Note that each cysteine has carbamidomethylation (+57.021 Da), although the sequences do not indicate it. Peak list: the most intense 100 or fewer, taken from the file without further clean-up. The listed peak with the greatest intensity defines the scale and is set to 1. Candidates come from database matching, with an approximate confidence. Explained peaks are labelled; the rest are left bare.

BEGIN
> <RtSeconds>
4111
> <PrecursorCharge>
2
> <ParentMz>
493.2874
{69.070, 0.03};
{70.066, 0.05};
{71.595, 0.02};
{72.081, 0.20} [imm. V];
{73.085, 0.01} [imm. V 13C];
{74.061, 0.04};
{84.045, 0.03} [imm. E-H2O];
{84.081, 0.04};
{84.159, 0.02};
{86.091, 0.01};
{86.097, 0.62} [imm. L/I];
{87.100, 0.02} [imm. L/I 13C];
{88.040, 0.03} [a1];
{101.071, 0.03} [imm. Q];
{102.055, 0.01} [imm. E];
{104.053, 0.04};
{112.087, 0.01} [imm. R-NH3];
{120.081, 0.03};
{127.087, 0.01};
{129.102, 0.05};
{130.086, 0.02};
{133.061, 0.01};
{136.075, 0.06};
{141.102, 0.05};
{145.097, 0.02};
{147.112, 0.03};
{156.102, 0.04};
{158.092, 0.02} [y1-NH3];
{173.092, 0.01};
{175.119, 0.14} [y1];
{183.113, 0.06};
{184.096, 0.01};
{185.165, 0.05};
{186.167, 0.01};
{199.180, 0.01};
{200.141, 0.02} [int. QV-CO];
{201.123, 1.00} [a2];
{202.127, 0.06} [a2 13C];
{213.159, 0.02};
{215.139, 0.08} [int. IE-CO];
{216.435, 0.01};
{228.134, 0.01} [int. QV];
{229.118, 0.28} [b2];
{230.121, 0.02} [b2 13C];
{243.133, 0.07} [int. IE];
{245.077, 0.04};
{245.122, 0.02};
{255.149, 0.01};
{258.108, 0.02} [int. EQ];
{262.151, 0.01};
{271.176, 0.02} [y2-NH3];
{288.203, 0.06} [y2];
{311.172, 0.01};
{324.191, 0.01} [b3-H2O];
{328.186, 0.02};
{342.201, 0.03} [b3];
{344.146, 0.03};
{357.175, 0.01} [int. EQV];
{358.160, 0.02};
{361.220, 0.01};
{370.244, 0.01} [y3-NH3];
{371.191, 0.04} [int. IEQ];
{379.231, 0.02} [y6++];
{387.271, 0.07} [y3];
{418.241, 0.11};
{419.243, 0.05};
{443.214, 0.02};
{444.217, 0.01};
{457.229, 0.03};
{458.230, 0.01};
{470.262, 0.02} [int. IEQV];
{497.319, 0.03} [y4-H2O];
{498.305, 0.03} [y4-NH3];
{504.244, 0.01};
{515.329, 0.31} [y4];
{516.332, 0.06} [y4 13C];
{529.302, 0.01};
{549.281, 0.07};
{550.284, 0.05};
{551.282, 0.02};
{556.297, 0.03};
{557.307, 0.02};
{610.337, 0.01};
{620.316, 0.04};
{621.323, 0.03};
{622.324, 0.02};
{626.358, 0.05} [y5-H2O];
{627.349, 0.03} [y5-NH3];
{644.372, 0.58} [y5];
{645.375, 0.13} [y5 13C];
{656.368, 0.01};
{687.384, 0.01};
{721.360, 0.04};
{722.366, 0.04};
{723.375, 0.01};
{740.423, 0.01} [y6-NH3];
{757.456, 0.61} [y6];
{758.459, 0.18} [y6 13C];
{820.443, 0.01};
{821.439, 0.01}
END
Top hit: DIIEQVLR 99%
Calculated mass: 984.5604 Da
Intensity explained: 75%
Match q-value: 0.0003
Taxon: Segatella baroniae
Likely co-fragmented peptide: VLDEVVVTAMGVSR (3+, m/z 492.27): 213.159 b2, 262.151 y2, 328.186 b3, 361.220 y3, 418.241 y4, 457.229 b4, 549.281 y5, 556.297 b5, 620.316 y6

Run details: The sample comes from Segatella baroniae B14. Conditions of this sample: strain: B14; material: cells; medium: M2-B. Digestion was done with trypsin. Instrument: Q Exactive HF (fragmentation by HCD).